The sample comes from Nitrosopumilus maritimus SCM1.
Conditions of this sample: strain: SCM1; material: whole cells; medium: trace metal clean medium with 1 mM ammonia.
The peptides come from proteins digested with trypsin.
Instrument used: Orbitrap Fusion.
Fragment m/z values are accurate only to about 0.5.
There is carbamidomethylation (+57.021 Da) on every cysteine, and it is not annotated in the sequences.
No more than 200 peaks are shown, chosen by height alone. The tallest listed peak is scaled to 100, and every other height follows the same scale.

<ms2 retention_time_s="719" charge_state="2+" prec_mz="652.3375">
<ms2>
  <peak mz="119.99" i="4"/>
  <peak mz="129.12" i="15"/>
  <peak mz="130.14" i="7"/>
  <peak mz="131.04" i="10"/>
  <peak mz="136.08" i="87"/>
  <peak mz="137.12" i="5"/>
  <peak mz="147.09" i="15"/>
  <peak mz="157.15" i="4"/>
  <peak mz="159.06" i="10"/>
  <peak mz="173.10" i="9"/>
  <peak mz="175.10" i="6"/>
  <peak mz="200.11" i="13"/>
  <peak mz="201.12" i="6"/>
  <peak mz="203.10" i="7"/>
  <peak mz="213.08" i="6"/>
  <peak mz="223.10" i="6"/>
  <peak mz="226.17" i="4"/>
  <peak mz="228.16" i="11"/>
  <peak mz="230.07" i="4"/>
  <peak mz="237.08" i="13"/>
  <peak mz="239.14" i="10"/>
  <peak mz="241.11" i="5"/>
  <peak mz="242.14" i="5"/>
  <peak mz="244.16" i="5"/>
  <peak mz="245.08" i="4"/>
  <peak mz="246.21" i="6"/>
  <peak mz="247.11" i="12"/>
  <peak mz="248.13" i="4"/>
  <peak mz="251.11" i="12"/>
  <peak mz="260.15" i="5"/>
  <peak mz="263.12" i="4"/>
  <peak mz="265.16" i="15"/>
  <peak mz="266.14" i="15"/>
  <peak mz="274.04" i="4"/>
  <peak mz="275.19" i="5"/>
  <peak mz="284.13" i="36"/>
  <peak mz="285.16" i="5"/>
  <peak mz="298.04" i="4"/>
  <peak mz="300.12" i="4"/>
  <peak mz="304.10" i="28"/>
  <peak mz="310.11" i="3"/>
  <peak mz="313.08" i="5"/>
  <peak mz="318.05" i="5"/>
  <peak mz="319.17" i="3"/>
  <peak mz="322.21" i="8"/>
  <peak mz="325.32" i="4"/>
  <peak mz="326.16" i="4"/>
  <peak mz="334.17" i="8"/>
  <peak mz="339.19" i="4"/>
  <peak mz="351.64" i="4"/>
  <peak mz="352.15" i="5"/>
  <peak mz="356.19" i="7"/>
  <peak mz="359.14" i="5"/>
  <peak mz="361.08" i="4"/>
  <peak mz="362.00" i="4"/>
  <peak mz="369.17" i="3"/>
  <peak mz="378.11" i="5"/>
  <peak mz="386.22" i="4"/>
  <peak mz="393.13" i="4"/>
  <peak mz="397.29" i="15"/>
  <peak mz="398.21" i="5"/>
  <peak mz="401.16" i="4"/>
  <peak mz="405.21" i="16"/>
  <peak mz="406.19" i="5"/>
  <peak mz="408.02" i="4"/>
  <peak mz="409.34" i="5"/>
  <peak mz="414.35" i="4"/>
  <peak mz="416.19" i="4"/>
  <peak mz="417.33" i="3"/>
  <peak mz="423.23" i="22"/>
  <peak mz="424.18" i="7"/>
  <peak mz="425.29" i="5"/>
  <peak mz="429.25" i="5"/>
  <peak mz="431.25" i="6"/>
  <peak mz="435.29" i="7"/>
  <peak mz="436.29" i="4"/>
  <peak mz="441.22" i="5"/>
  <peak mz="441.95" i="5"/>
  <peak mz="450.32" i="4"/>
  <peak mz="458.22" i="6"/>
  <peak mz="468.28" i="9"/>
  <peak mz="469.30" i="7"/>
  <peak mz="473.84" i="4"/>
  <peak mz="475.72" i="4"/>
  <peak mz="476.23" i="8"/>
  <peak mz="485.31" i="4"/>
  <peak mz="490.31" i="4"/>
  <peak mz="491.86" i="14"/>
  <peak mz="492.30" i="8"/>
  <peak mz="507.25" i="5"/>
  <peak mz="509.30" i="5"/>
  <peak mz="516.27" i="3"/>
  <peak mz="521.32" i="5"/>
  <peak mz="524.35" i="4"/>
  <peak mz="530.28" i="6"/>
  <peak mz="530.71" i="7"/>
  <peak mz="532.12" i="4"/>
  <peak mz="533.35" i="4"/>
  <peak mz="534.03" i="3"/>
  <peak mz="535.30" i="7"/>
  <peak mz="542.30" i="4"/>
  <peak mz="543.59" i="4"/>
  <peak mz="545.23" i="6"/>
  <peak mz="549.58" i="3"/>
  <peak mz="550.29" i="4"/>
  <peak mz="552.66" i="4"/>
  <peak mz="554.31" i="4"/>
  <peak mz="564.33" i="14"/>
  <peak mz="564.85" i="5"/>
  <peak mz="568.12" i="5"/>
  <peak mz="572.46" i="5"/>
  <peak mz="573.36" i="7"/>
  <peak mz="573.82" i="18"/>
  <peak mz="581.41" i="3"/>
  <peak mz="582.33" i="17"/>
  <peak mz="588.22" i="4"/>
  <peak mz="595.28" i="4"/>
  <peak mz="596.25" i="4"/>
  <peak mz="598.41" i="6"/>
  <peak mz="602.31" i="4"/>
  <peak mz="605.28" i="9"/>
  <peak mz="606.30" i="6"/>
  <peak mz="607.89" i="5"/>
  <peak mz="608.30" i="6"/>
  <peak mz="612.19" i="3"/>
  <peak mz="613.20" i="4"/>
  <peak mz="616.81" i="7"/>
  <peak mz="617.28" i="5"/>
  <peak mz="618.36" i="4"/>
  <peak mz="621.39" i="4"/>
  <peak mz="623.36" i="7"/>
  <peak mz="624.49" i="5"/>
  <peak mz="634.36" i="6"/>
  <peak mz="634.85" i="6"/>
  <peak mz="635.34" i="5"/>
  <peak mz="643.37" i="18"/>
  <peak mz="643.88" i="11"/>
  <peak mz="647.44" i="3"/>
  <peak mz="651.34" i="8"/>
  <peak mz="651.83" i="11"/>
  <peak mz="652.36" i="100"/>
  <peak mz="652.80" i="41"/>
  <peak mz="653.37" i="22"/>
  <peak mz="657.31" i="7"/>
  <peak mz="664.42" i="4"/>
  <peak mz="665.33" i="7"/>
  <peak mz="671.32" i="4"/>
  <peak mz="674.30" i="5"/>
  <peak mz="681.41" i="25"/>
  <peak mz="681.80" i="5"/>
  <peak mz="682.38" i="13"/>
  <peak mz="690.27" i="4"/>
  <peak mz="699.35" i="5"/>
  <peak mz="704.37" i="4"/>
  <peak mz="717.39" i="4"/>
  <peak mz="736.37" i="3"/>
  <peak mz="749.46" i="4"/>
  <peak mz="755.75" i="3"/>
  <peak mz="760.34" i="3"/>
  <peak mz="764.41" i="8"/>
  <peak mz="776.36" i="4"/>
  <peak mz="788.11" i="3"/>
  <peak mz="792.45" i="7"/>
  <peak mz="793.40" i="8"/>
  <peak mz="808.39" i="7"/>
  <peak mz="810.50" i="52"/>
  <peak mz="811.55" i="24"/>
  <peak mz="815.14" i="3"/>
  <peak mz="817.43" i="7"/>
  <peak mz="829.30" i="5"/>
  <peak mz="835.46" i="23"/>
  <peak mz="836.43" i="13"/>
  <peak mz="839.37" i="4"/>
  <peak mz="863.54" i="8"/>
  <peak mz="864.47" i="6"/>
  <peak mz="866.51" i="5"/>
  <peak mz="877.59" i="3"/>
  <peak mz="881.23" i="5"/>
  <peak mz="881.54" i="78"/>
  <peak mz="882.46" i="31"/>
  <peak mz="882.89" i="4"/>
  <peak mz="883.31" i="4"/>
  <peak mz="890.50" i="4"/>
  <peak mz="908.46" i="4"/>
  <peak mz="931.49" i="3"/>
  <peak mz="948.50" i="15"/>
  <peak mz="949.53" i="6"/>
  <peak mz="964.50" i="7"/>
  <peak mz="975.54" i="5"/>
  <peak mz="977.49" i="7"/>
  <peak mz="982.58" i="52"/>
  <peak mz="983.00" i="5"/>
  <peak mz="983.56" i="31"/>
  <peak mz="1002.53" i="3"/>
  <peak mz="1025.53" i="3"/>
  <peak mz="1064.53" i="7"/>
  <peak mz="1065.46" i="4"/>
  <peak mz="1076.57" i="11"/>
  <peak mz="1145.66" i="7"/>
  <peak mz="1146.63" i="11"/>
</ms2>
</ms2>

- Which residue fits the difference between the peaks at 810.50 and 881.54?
  The gap amounts to 71.04; the matching residue is alanine (A) at residue mass 71.04.

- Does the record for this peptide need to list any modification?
  None to report.

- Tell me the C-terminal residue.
  Lysine, written K.

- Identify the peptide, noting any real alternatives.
  ASYTAEVNAIHK (confidence 99%)

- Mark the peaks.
  y1	147.09
y2	284.13
y3	397.29
y4	468.28
y5	582.33
y6	681.41
y7	810.50
y8	881.54
y9	982.58
y9^2+	491.86
y10	1145.66
y10^2+	573.36
y11^2+	616.81
b2	159.06
b3	322.21
b4	423.23
b6	623.36
y1-H2O	129.12
y4-H2O	450.32
y5-H2O	564.33
y7-H2O	792.45
y7-NH3	793.40
y8-H2O	863.54
y9-H2O	964.50
b3-H2O	304.10
b4-H2O	405.21
b5-H2O	476.23
b6-H2O	605.28
b7-H2O	704.37
b10-H2O	1002.53
a2	131.04
prec-H2O^2+	643.37
immonium Y	136.08
y3 isotope	398.21
b4-H2O isotope	406.19
b4 isotope	424.18
y7 isotope	811.55
y8 isotope	882.46

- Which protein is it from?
  Uncharacterized protein (Nmar_0946, A9A2D1), residues 2 to 13.

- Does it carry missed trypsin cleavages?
  No.

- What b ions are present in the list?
  b2, b3, b4 and b6.